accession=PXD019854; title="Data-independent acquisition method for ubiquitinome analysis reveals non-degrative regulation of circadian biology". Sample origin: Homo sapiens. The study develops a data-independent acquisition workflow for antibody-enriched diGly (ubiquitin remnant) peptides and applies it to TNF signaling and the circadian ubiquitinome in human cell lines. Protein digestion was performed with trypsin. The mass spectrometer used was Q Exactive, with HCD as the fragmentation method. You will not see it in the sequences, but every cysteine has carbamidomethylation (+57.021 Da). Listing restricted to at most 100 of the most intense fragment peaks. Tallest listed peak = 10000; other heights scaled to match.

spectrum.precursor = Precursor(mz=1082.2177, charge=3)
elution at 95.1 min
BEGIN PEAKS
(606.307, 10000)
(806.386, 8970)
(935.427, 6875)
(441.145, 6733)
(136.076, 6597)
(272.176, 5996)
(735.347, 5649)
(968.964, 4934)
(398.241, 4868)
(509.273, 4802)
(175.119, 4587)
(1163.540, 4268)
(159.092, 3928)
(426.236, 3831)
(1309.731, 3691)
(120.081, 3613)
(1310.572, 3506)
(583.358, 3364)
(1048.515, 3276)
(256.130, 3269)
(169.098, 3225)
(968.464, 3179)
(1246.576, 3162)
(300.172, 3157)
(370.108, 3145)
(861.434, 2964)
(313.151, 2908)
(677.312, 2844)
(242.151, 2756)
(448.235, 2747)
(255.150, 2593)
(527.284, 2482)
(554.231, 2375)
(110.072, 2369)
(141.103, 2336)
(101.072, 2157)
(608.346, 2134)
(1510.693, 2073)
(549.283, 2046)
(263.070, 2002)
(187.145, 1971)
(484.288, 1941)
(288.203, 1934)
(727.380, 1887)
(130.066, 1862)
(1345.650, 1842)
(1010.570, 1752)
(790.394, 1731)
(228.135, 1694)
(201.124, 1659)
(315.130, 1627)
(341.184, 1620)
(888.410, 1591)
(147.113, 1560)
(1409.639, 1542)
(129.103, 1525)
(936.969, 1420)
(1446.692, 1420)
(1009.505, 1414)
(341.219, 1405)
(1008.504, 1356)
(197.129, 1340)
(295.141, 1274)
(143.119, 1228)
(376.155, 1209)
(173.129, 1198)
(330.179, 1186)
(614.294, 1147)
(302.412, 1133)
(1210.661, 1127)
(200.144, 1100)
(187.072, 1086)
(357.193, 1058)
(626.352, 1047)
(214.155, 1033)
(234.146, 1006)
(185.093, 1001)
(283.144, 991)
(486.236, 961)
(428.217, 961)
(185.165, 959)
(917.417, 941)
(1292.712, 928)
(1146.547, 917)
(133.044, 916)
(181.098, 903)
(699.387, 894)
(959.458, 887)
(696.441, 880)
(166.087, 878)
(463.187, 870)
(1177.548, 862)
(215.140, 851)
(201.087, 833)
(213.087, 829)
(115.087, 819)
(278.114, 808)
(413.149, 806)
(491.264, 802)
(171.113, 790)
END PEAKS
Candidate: WLGEQLK(+114.04)QLVPASGLTVM(+15.99)DLEAEGTCLR 99%
Modifications: a diglycine remnant of ubiquitin on K7 and oxidation on M18; Calculated monoisotopic mass: 3243.6268 Da; Neutral mass: 3243.631 Da
Assigned peaks: 175.119 y1, 288.203 y2, 448.235 y3, 549.283 y4, 606.307 y5, 735.347 y6, 806.386 y7, 935.427 y8, 1048.515 y9, 1163.540 y10, 1310.572 y11, 1409.639 y12, 1510.693 y13, 968.464 y18 2+, 300.172 b2, 357.193 b3, 486.236 b4, 614.294 b5, 727.380 b6, 1210.661 b9, 1309.731 b10, 295.141 y5-NH3 2+, 917.417 y8-H2O, 1246.576 y11-CH4SO, 1345.650 y12-CH4SO, 1446.692 y13-CH4SO, 959.458 y18-H2O 2+, 1292.712 b10-NH3, 272.176 a2, 699.387 a6, 256.130 int. PAS, 313.151 int. PASG, 315.130 int. GEQ, 341.219 int. QLV, 376.155 int. M(+15.99)DL, 426.236 int. PASGL, 428.217 int. LGEQ, 463.187 int. TVM(+15.99)D, 484.288 int. QLK(+114.04), 527.284 int. PASGLT, 583.358 int. K(+114.04)QLV, 101.072 immonium Q, 133.044 immonium C(cam), 159.092 immonium W, 968.964 y18 2+ iso1